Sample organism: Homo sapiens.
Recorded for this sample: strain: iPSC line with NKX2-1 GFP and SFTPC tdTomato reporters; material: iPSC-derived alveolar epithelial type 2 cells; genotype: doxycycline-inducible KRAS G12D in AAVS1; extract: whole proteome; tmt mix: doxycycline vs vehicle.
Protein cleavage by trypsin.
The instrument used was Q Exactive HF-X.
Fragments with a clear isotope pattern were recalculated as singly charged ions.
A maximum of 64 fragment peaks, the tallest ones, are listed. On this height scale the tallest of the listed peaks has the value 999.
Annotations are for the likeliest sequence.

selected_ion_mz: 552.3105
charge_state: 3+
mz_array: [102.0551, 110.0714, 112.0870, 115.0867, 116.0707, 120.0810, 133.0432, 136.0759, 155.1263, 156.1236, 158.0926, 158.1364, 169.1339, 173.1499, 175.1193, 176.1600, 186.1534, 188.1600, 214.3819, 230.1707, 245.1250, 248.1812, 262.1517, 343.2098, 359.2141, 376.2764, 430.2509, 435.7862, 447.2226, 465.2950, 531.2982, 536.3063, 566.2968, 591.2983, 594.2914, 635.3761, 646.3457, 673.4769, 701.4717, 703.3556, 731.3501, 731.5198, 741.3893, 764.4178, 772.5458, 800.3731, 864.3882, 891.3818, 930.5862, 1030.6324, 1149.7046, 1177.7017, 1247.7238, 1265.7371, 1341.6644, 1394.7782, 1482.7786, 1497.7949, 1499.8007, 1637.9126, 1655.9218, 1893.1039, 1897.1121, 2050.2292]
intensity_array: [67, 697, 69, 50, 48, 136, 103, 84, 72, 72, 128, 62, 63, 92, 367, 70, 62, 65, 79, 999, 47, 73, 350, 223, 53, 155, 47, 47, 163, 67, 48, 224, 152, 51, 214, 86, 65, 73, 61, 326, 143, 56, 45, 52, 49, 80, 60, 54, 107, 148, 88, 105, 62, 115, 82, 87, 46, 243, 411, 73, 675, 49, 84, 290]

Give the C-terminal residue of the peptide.
It is arginine (R).

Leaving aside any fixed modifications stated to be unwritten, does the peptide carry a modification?
Yes, modified as follows: a TMT 6/10/11-plex tag on the N-terminus and a TMT 6/10/11-plex tag on K2.

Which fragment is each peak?
- y1, 175.1193
- y2, 262.1517
- b2, 701.4717
- b4^2, 465.2950
- b5, 1030.6324
- b6, 1177.7017
- y1-NH3, 158.0926
- y2-NH3, 245.1250
- a2, 673.4769
- a3, 772.5458
- a6, 1149.7046
- immonium E, 102.0551
- immonium R-NH3, 112.0870
- immonium F, 120.0810
- intact tag, 230.1707

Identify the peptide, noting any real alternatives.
{"[+229.1629]-NK[+229.1629]VETFSESR": 0.99}

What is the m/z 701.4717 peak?
The signal at m/z 701.4717 corresponds to b2, namely the first 2 residues (NK), charge 1+.

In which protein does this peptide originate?
Centromere protein K (CENPK, Q9BS16), residues 148 to 157.